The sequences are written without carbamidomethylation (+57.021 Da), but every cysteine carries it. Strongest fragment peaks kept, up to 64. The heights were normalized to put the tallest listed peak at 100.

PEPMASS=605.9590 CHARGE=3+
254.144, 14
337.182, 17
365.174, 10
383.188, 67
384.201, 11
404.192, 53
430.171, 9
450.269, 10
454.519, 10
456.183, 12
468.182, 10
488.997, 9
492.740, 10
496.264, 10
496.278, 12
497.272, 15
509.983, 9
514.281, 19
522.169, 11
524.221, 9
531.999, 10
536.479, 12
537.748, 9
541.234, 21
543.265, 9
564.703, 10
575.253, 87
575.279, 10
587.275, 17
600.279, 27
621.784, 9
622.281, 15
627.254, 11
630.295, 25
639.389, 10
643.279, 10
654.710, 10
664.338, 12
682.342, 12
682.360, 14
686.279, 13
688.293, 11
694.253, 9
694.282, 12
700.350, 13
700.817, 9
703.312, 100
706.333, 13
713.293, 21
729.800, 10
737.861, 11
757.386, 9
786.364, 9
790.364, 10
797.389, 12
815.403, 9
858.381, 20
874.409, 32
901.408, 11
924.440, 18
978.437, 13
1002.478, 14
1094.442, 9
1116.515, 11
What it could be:
* EGLTIWNQK(carb)QGNPCK (90%)
PTMs: carbamylation on K9
Monoisotopic mass: 1814.8734 Da
Bond coverage: 7 of 14
Stretches of unproven order: E1-G2, L3-I5, N7-Q8, G11-N12, P13-K15
Fragment annotation: 383.188 = b4-H2O | 404.192 = y3 | 514.281 = b5 | 575.253 = y5 | 600.279 = parent-NH3 3+ | 643.279 = y10-NH3 2+ | 682.342 = b6-H2O | 686.279 = y6-NH3 | 703.312 = y6 | 815.403 = y13 2+ | 874.409 = y7 | 924.440 = b8-H2O | 1116.515 = y9

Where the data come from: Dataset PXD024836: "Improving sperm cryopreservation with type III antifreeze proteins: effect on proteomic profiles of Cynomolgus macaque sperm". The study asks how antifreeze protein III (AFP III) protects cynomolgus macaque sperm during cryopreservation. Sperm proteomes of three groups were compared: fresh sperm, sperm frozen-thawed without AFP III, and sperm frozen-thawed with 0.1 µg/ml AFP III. Experimental condition: organism: Macaca fascicularis; material: sperm. Proteins were proteolysed with trypsin. Which instrument? timsTOF Pro.